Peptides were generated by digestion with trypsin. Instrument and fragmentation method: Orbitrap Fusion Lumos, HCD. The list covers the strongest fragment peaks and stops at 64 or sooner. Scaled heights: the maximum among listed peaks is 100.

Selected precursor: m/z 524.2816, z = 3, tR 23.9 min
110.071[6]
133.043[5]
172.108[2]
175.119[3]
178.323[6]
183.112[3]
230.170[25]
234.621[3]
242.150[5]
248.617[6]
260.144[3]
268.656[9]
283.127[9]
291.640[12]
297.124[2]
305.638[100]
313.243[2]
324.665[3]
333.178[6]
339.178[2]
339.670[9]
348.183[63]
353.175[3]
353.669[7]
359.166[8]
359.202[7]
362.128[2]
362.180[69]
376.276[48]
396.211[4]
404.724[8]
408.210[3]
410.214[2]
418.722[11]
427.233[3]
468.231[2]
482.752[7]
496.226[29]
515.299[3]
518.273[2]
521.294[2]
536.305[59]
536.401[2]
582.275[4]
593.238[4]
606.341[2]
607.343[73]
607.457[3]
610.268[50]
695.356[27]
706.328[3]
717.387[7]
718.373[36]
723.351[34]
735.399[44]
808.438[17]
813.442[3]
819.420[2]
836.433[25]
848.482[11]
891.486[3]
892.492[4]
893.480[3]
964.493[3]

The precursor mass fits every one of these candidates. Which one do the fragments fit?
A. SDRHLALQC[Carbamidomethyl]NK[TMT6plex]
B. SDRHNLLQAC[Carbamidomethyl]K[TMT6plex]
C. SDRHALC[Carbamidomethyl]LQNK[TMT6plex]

B

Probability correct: 0.99
Fragment annotation: b(5)++ (305.638); y(3) (607.343); b(6)++ (362.180); y(2) (536.305); b(5) (610.268); y(1) (376.276); y(4) (735.399); y(4)-NH3 (718.373); b(6) (723.351); b(4) (496.226); a(6) (695.356); b(7) (836.433); tag ion (230.170); a(7) (808.438); b(7)++ (418.722); y(5) (848.482); y(2)++ (268.656); b(3) (359.166); y(4)-H2O (717.387); b(6)-NH3++ (353.669); b(8)++ (482.752); imm. H (110.071); b(4)++ (248.617); imm. C(cam) (133.043); int(LQ) (242.150); a(5) (582.275); b(5)-NH3 (593.238); b(8) (964.493); b(6)-NH3 (706.328); int(RHN) (408.210); b(6)-H2O++ (353.175); y(2)-NH3++ (260.144); b(5)-NH3++ (297.124); int(RHNL) (521.294); b(9)++ (518.273); a(4) (468.231)